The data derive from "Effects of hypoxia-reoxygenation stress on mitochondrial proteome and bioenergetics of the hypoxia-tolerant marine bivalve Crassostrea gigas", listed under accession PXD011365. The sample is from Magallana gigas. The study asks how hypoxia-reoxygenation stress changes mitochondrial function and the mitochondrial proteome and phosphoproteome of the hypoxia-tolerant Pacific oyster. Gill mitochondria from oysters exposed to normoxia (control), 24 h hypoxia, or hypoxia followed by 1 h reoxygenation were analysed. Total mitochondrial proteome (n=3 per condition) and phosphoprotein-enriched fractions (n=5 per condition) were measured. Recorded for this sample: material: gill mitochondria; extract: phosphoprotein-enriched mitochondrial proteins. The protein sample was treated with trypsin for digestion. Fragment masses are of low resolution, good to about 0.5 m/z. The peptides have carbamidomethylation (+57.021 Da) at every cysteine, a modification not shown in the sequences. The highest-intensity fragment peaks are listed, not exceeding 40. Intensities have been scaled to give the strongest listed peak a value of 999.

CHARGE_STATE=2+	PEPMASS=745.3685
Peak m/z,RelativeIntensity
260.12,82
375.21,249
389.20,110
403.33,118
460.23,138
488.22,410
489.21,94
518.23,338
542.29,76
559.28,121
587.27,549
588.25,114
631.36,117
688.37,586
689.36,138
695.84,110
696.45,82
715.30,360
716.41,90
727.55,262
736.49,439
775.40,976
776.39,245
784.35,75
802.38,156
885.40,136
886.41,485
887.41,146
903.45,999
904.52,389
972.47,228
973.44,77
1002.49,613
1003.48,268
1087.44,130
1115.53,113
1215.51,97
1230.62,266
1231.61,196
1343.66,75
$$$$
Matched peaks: 403.33 = y4; 518.23 = y5 +D; 631.36 = y6 +I; 688.37 = y7 +G; 775.40 = y8 +S; 903.45 = y9 +Q; 1002.49 = y10 +V; 1115.53 = y11 +L; 1230.62 = y12 +D; 695.84 = y13++ +C; 260.12 = b2 +VC; 375.21 = b3 +D; 488.22 = b4 +L; 587.27 = b5 +V; 715.30 = b6 +Q; 802.38 = b7 +S; 972.47 = b9 +GI; 1087.44 = b10 +D; 1215.51 = b11 +Q; 1343.66 = b13 +GA; 885.40 = y9-H2O; 886.41 = y9-NH3; 784.35 = b7-H2O; 460.23 = a4; 559.28 = a5; 736.49 = prec-H2O++; 489.21 = b4 iso1; 588.25 = b5 iso1; 689.36 = y7 iso1; 716.41 = b6 iso1; 776.39 = y8 iso1; 887.41 = y9-NH3 iso1; 904.52 = y9 iso1; 973.44 = b9 iso1; 1003.48 = y10 iso1; 1231.61 = y12 iso1
Matches:
#1 VCDLVQSGIDQGAK | near certain, 99%
Formula: C61H104N18O23S | Error: -1.2 ppm | Measured neutral mass: 1488.722 Da | Residues whose order the peaks leave open: G12-A13